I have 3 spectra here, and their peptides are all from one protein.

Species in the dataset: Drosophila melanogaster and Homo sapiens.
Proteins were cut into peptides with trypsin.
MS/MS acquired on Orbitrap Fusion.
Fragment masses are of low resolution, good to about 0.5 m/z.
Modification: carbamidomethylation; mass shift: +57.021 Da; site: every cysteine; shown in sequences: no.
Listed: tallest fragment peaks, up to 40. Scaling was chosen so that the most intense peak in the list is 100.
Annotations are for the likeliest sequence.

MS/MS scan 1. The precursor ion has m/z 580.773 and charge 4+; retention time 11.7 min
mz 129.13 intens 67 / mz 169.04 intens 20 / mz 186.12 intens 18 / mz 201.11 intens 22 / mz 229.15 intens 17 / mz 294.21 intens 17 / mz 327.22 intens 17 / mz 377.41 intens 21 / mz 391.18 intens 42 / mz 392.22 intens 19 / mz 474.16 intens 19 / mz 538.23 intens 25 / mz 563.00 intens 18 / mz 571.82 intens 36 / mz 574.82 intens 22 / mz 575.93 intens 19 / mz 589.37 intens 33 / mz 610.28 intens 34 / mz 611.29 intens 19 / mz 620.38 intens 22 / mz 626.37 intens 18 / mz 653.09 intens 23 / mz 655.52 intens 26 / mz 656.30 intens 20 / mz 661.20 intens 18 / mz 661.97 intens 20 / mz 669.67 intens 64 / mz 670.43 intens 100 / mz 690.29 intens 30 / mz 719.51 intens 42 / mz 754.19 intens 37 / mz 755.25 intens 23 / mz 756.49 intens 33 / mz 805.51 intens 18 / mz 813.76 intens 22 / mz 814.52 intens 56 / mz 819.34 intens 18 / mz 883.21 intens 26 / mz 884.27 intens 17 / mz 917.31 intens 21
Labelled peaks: 294.21 is y2 +M(ox)K, 391.18 is y3 +P, 538.23 is y4 +M(ox), 653.09 is y5 +D, 327.22 is y5^2, 754.19 is y6 +T, 883.21 is y7 +E, 186.12 is b2 +AN, 917.31 is b8, 571.82 is b10^2 +KP, 620.38 is b11^2 +P, 669.67 is b12^2 +V, 719.51 is b13^2 +V, 129.13 is y1-H2O, 169.04 is b2-NH3, 755.25 is y6 13C, 884.27 is y7 13C
Interpretation: ANTKDEEEKPPVVETDM(ox)PM(ox)K
P(correct): 99%

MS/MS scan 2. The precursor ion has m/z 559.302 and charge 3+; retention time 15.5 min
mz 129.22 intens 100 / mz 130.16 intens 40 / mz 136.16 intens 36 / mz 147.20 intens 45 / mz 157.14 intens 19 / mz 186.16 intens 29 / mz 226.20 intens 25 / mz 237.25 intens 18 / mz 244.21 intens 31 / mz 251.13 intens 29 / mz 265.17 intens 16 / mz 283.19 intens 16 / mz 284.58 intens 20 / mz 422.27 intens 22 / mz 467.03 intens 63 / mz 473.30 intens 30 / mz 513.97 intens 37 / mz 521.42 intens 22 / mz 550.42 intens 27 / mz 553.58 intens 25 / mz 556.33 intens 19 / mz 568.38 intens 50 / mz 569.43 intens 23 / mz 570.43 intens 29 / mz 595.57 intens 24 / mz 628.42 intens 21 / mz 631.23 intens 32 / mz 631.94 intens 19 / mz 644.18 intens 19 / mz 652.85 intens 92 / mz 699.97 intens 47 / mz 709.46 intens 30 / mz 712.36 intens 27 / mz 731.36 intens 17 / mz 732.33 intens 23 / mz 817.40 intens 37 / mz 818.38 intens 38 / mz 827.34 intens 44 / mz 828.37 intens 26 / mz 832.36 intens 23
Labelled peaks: 147.20 is y1 +K, 568.38 is y5, 284.58 is y5^2, 712.36 is y7 +GS, 827.34 is y8 +D, 628.42 is y12^2, 157.14 is b2 +VG, 550.42 is y5-H2O, 631.23 is b6-H2O, 732.33 is b7-H2O, 129.22 is a2 or y1-H2O, 553.58 is prec-H2O^3, 136.16 is immonium Y, 569.43 is y5 13C, 828.37 is y8 13C
Interpretation: VGTYVETVDGSPPVKK
P(correct): 99%

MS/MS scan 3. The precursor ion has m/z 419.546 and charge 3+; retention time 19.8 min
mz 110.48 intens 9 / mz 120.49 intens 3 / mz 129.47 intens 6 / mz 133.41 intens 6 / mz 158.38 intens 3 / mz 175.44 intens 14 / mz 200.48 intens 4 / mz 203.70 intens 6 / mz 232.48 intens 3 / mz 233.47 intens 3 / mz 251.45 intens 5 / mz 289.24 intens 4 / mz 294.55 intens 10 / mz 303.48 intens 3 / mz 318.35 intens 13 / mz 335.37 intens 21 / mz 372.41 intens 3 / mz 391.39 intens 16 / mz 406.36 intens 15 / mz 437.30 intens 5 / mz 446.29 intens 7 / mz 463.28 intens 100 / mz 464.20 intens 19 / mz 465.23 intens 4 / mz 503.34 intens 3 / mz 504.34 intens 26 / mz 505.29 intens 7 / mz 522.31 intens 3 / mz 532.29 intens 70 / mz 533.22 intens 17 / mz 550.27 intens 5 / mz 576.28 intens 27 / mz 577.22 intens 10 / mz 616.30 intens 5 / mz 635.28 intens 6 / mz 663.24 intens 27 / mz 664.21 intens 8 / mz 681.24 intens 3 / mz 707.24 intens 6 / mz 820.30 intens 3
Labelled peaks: 175.44 is y1 +R, 335.37 is y2 +C, 406.36 is y3 +A, 203.70 is y3^2, 463.28 is y4 +G, 576.28 is y5 +L, 707.24 is y6 +M, 820.30 is y7 +L, 437.30 is b4, 550.27 is b5 +L, 681.24 is b6 +M, 446.29 is y4-NH3, 532.29 is b5-H2O, 663.24 is b6-H2O, 464.20 is y4 13C, 533.22 is b5-H2O 13C, 577.22 is y5 13C, 664.21 is b6-H2O 13C
Interpretation: EGLHLMLGACR
P(correct): 99%

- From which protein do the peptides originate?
  Integrator complex subunit 4 (IntS4, Q9W3E1, Drosophila melanogaster).

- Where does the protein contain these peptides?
  VGTYVETVDGSPPVKK (9-24), EGLHLMLGACR (522-532), ANTKDEEEKPPVVETDMPMK (815-834).

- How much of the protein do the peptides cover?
  47 of 1022 residues covered (5%).